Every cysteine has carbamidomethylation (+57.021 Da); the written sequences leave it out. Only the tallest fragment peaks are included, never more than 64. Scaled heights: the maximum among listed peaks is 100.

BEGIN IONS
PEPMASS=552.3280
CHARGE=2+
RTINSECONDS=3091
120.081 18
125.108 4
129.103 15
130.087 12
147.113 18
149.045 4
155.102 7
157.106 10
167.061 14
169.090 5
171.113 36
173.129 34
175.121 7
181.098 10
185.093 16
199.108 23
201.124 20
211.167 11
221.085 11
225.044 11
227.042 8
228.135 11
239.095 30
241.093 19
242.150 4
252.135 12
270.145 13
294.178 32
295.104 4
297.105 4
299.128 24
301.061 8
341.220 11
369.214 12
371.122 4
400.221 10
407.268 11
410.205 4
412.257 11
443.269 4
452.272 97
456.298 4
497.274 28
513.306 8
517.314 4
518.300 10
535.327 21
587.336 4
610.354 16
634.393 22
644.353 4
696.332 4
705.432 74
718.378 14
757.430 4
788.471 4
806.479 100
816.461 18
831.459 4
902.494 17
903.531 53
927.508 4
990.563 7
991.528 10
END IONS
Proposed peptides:
1) LSPTAVQIFK	0.99
Elemental formula: C52H86N12O14
Calculated monoisotopic mass: 1102.6386 Da
Error: +2.5 ppm
Explained intensity: 73%
Bond coverage: 9 of 9
Protein: D-3-phosphoglycerate dehydrogenase (serA-1, Q57BJ5)
Organism: Brucella abortus
Observed mass: 1102.641 Da
Peak labels: 806.48 = y(7), 452.27 = y(8)^2, 705.43 = y(6), 903.53 = y(8), 171.11 = int. AV, 173.13 = a(2), 294.18 = y(2), 497.27 = int. PTAVQ, 199.11 = int. PT, 634.39 = y(5), 535.33 = y(4), 201.12 = b(2), 147.11 = y(1), 120.08 = imm. F, 610.35 = int. PTAVQI, 185.09 = int. SP, 129.10 = y(1)-18, 270.15 = int. PTA, 369.21 = int. PTAV, 252.14 = int. PTA-18, 130.09 = y(1)-17, 341.22 = int. VQI, 228.14 = int. VQ, 407.27 = y(3), 412.26 = int. AVQI, 518.30 = y(4)-17, 181.10 = int. PT-18, 400.22 = int. TAVQ, 990.56 = y(9), 517.31 = y(4)-18, 788.47 = y(7)-18, 443.27 = y(8)-18^2, 242.15 = int. QI

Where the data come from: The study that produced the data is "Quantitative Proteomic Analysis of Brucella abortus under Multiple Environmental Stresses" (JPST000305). The sample material stems from Brucella abortus. Sample details: strain: 104-M; material: cells. The peptides result from digestion with trypsin. Which instrument? Q Exactive.